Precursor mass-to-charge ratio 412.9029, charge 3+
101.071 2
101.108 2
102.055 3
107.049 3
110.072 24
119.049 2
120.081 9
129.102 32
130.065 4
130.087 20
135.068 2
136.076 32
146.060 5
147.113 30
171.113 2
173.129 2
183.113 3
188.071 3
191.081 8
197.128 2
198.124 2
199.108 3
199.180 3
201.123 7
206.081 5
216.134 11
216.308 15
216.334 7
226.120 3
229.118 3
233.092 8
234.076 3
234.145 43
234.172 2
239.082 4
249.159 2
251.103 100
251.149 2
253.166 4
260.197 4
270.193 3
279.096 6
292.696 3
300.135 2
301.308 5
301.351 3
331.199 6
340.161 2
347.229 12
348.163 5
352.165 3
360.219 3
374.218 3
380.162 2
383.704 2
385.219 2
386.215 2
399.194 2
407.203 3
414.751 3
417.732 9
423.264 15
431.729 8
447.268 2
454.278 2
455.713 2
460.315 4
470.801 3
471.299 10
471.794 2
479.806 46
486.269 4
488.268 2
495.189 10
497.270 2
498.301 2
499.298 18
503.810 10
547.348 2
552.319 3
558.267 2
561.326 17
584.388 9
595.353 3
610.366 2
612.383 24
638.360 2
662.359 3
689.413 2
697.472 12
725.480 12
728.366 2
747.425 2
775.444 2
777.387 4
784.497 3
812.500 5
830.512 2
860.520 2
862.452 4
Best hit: DYIRTQIISK, secure, 99%
Calculated mass: 1235.6874 Da
Error: -0.4 ppm
Explained intensity: 53%
Taxon: Mus musculus
Matched peaks: 251.103: a2+; 479.806: y8++; 234.145: y2+; 129.102: y1-H2O+; 136.076: imm Y; 147.113: y1+; 130.087: y1-NH3+; 499.298: internal-IRTQ; 423.264: y7++; 347.229: y3+; 216.134: y2-H2O+; 201.123: internal-IS; 279.096: b2+; 460.315: y4+; 777.387: b6+; 270.193: internal-IR; 183.113: internal-IS-H2O; 470.801: y8-H2O++; 414.751: y7-NH3++; 101.071: imm Q; 386.215: internal-RTQ; 101.108: imm K; 173.129: internal-IS-CO; 689.413: y6+

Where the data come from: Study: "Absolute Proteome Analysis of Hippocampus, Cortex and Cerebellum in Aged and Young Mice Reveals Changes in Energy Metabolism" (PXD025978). The sample was obtained from Mus musculus. Recorded for this sample: strain: C57BL/10J; extract: SDS lysate, MED FASP LysC and trypsin digest. The protease here was trypsin. Acquired on Q Exactive HF with HCD.